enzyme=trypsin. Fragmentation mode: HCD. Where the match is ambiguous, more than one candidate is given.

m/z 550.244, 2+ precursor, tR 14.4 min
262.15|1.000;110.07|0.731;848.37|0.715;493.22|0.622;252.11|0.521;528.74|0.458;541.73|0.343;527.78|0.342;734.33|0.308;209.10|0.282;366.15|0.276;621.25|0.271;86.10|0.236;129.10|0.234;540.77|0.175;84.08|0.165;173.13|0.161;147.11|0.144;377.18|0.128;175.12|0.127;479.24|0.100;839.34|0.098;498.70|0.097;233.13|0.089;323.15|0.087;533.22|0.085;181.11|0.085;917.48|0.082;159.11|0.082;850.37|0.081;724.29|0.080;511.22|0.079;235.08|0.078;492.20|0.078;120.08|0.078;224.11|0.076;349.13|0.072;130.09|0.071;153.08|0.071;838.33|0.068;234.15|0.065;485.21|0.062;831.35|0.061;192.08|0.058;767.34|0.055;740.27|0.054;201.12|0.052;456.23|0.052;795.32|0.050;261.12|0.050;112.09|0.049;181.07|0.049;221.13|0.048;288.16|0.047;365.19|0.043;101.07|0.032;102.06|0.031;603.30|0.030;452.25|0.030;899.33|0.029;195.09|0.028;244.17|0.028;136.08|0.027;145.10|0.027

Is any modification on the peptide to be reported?
Yes - carbamylation on the N-terminus.

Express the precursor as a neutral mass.
Neutral mass = 2 × (m/z − 1.00728) = 1098.473 Da.

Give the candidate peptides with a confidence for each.
[Carbamyl]-AHNIEDDSR (confidence 99%)

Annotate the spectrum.
86.10	immonium L/I
102.06	immonium E
110.07	immonium H
112.09	immonium R-17
175.12	y1
224.11	a2
252.11	b2
262.15	y2
349.13	b3-17
365.19	int HNI
366.15	b3
377.18	y3
479.24	b4
492.20	y4
493.22	y8^2+
541.73	precursor-17^2+
621.25	y5
734.33	y6
831.35	y7-17
838.33	b7
848.37	y7

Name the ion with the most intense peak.
The peak at m/z 262.15 is y2: the last 2 residues (SR), charge 1+.

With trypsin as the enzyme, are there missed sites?
Zero.

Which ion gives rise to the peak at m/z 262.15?
The ion observed at m/z 262.15 is y2. It represents the last 2 residues (SR), charge 1+.

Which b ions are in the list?
b2, b3, b4 and b7.